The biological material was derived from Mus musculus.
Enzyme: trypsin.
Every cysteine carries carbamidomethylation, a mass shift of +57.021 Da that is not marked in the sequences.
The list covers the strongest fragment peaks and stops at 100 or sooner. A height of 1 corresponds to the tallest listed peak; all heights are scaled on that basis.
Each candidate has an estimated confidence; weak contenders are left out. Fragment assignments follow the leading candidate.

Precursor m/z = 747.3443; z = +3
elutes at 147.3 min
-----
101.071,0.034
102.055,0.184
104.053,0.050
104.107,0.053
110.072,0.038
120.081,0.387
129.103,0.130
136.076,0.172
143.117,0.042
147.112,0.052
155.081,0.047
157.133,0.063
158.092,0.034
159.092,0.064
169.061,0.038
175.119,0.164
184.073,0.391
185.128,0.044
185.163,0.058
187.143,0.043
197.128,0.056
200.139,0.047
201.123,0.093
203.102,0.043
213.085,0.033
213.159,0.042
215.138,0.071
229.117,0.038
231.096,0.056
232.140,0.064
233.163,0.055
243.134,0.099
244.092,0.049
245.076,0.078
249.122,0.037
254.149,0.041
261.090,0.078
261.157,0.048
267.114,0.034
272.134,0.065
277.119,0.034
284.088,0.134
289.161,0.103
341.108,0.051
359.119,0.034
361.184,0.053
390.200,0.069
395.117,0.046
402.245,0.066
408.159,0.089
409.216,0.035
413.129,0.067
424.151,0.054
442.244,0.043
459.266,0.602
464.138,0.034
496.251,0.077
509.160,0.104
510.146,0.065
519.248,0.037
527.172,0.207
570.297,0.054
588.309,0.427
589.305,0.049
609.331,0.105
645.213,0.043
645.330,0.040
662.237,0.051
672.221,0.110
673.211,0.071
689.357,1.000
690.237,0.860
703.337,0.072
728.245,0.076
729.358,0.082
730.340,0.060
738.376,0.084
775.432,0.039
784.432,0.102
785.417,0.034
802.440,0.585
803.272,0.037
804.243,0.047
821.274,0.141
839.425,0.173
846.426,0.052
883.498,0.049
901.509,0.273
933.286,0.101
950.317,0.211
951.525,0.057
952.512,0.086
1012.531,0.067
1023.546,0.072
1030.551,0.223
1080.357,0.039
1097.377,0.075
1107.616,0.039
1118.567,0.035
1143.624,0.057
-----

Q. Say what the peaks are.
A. 101.07 (imm(Q)), 102.06 (imm(E)), 104.05 (imm(M)), 120.08 (imm(F)), 136.08 (imm(Y)), 158.09 (y1-NH3), 169.06 (b2), 175.12 (y1), 185.16 (int(VL-CO)), 187.14 (int(LT-CO)), 197.13 (int(LT-H2O)), 201.12 (int(EV-CO)), 203.10 (int(TE-CO)), 213.09 (int(TE-H2O)), 213.16 (int(VL)), 215.14 (int(LT)), 229.12 (int(EV)), 231.10 (int(TE)), 233.16 (int(FL-CO)), 243.13 (int(LE)), 244.09 (int(EN)), 245.08 (int(DE)), 249.12 (int(EF-CO)), 261.09 (int(ME)), 261.16 (int(FL)), 272.13 (y2-NH3), 277.12 (int(EF)), 284.09 (b3), 289.16 (y2), 341.11 (int(DEN-H2O)), 359.12 (int(DEN)), 390.20 (int(EFL)), 395.12 (b4-H2O), 402.25 (y3), 408.16 (int(MEF)), 413.13 (b4), 424.15 (int(YME)), 442.24 (y4-NH3), 459.27 (y4), 509.16 (b5-H2O), 510.15 (b5-NH3), 519.25 (int(EFLE)), 527.17 (b5), 570.30 (y5-H2O), 588.31 (y5), 662.24 (a6), 672.22 (b6-H2O), 673.21 (b6-NH3), 689.36 (y6), 690.24 (b6), 784.43 (y7-H2O), 785.42 (y7-NH3), 802.44 (y7), 803.27 (b7-H2O), 804.24 (b7-NH3), 821.27 (b7), 883.50 (y8-H2O), 901.51 (y8), 933.29 (b8-NH3), 950.32 (b8), 1012.53 (y9-H2O), 1030.55 (y9), 1080.36 (b9-NH3), 1097.38 (b9), 1143.62 (y10)

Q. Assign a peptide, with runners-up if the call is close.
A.
#1 [Gln->pyro-Glu]-QGDENYMEFLEVLTEGLNR (0.99)

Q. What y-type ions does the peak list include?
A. y1, y2, y3, y4, y5, y6, y7, y8, y9 and y10.

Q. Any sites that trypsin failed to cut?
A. No missed cleavages.

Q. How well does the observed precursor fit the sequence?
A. theoretical_mz=747.3440; error=+0.3 ppm.